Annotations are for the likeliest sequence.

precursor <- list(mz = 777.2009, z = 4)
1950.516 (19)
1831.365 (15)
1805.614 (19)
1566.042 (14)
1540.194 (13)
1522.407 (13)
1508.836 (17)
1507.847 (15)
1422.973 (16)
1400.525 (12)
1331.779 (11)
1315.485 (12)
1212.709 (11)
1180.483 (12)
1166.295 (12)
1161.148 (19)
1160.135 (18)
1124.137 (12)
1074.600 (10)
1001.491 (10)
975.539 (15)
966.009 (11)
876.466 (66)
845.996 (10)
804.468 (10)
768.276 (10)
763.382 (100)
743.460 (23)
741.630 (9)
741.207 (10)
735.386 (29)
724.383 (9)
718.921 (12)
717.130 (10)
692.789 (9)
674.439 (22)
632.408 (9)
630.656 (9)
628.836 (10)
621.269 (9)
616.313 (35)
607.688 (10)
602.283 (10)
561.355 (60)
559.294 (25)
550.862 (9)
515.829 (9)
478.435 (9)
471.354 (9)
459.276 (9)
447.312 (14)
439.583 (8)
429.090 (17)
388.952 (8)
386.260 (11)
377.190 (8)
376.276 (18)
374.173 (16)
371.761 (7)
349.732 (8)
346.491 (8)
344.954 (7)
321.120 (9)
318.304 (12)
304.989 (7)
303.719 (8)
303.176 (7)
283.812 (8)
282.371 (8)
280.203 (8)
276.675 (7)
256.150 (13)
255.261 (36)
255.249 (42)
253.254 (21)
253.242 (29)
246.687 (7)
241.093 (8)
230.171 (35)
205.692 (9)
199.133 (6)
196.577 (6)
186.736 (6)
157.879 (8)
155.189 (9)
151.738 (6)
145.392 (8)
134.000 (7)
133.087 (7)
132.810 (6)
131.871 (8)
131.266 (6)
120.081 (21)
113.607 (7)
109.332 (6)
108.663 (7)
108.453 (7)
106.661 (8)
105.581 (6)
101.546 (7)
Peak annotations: 376.276 -> y1 | 447.312 -> y2 | 561.355 -> y3 | 674.439 -> y4 | 559.294 -> b3 | 616.313 -> b4 | 763.382 -> b5 | 876.466 -> b6 | 975.539 -> b7 | 1160.135 -> b18^2 | 735.386 -> a5 | 374.173 -> int. PEF | 602.283 -> int. PEFID | 120.081 -> imm F | 230.171 -> tag ion
Proposed peptide: [+229.1629]-DVDGFLVGGASLK[+229.1629]PEFIDIINAK[+229.1629], 0.99
Mods: a TMT 6/10/11-plex tag on the N-terminus, a TMT 6/10/11-plex tag on K13 and a TMT 6/10/11-plex tag on K23
Calculated mass: 3104.7730 Da
Precursor error: +0.5 ppm
Share of listed intensity explained: 34%
Bond coverage: 10 of 22
Protein: Triosephosphate isomerase (A0A3Q2DJX4)
Position in protein: 224-246
Species: Cyprinodon variegatus

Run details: The sample was taken from Cyprinodon variegatus. The sample: run type: fraction series; material: liver; sex: male; TMT mix: 5 ethinyl estradiol 100 ng/L pools and 5 solvent control (DMSO) pools; time: 7 days exposure. Digestion was done with trypsin. The experiment used LTQ Orbitrap Elite as its mass spectrometer.